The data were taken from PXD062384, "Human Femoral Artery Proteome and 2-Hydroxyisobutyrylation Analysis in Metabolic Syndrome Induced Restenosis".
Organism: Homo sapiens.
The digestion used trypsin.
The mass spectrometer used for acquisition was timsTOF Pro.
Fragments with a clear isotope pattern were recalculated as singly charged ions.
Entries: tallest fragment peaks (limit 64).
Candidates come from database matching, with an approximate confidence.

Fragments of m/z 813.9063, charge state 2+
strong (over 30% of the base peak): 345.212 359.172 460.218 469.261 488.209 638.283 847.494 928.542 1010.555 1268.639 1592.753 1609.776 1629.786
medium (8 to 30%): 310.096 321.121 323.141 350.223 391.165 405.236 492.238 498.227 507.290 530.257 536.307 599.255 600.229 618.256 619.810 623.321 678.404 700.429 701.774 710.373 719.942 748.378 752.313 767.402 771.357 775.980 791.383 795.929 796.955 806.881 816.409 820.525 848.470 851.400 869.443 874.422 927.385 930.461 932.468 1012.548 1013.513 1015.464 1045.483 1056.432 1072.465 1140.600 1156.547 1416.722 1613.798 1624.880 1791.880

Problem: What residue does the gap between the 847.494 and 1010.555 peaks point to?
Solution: A residue mass of 163.063, that of tyrosine (Y), matches the observed gap of 163.061.

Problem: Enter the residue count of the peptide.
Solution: Its length is 13 residues.

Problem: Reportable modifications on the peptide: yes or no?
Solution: Nope.

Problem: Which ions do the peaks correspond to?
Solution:
ion	m/z
y3	345.212
y6	700.429
y7	847.494
y8	1010.555
y10	1268.639
b3	359.172
b4	488.209
b7	927.385
b8	1056.432
b5-H2O	599.255
b5-NH3	600.229
a4	460.218

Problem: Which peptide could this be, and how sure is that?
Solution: PNFEEYFEILTPK [secure, 99%]

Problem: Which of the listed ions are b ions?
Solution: b3, b4, b7 and b8.

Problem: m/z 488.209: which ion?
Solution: The peak at m/z 488.209 belongs to b4, i.e. the first 4 residues (PNFE), charge 1+.

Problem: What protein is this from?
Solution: Guanylate cyclase soluble subunit alpha-1 (GUCY1A1, Q02108), residues 318 to 330.

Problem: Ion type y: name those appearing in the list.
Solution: y3, y6, y7, y8 and y10.